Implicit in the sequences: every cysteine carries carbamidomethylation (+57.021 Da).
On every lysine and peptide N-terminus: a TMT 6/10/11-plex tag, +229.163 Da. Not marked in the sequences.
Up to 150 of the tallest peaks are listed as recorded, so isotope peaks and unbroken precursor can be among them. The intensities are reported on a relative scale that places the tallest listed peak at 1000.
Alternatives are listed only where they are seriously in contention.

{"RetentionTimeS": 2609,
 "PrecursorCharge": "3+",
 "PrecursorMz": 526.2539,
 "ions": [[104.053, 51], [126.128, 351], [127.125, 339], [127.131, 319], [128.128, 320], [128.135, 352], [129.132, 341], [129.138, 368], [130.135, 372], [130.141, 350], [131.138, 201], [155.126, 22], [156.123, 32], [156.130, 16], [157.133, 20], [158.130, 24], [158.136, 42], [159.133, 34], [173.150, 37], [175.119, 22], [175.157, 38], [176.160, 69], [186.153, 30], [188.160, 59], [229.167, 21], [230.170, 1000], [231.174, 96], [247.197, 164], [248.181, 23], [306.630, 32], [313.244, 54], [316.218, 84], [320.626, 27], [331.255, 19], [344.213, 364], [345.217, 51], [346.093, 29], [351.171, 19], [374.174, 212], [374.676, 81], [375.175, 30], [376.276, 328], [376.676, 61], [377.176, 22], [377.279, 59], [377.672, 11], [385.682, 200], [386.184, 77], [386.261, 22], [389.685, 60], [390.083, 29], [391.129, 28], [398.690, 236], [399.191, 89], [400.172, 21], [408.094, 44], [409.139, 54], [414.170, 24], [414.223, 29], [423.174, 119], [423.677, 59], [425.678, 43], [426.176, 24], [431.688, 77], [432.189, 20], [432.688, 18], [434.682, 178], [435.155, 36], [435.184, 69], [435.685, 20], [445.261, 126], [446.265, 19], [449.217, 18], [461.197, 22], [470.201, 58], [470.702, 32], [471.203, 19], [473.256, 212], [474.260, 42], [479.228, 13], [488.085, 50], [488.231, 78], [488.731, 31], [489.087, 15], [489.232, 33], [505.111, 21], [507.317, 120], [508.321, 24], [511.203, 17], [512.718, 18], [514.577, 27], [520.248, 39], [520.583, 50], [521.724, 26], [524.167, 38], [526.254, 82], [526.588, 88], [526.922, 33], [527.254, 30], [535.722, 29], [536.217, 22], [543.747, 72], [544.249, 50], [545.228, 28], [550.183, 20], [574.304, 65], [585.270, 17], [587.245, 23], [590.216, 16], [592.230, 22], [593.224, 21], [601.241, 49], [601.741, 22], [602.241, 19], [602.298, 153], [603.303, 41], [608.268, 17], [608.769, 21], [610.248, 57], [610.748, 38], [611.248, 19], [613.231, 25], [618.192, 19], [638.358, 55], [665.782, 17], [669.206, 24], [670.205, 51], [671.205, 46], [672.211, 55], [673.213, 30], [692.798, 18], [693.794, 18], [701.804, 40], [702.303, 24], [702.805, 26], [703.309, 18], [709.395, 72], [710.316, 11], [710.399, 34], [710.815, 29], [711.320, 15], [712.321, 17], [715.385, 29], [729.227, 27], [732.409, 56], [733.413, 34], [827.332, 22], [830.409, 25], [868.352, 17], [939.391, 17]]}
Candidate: NEELDAMMK and a calcium ion in place of two protons (+37.947 Da), position not fixed by the fragments (0.90)
Precursor neutral mass: 1575.740 Da
Identified fragments: 230.170 cleaved tag, 130.135 tag reporter, 129.138 tag reporter, 344.213 b(1), 128.135 tag reporter, 126.128 tag reporter, 130.141 tag reporter, 129.132 tag reporter, 127.125 tag reporter, 376.276 y(1), 128.128 tag reporter, 127.131 tag reporter, 473.256 b(2), 131.138 tag reporter, 602.298 b(3), 445.261 a(2), 507.317 y(2), 423.174 y(5)-NH3^2, 231.174 cleaved tag isotope, 526.588 precursor^3 isotope, 316.218 a(1), 526.254 precursor^3, 488.231 y(6)^2, 431.688 y(5)^2, 543.747 y(7)-H2O^2, 709.395 y(4), 574.304 a(3), 423.677 y(5)-NH3^2 isotope, 377.279 y(1) isotope, 638.358 y(3), 345.217 b(1) isotope, 104.053 immonium M, 544.249 y(7)-H2O^2 isotope, 520.583 precursor-NH3^3, 474.260 b(2) isotope, 603.303 b(3) isotope, 520.248 precursor-H2O^3, 710.399 y(4) isotope, 526.922 precursor^3 2nd isotope, 489.232 y(6)^2 2nd isotope, 488.731 y(6)^2 isotope, 527.254 precursor^3 3rd isotope, 715.385 b(4), 508.321 y(2) isotope, 608.769 y(8)-H2O^2 isotope, 432.189 y(5)^2 isotope, 446.265 a(2) isotope, 432.688 y(5)^2 2nd isotope, 868.352 b(5), 608.268 y(8)-H2O^2, 585.270 b(3)-NH3, 939.391 b(6), 479.228 y(6)-H2O^2

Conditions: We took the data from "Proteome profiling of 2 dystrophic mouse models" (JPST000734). Source species: Mus musculus. Experimental condition: strain: C57BL/6 background; material: tibialis anterior muscle; health: mixed: healthy and Duchenne muscular dystrophy models; multiplexed genotypes: wild type, mdx, mdx52 (3 mice each); fraction: IEF fraction 25. Digest: trypsin. The fragmentation method was HCD, and the measurements were made on Q Exactive.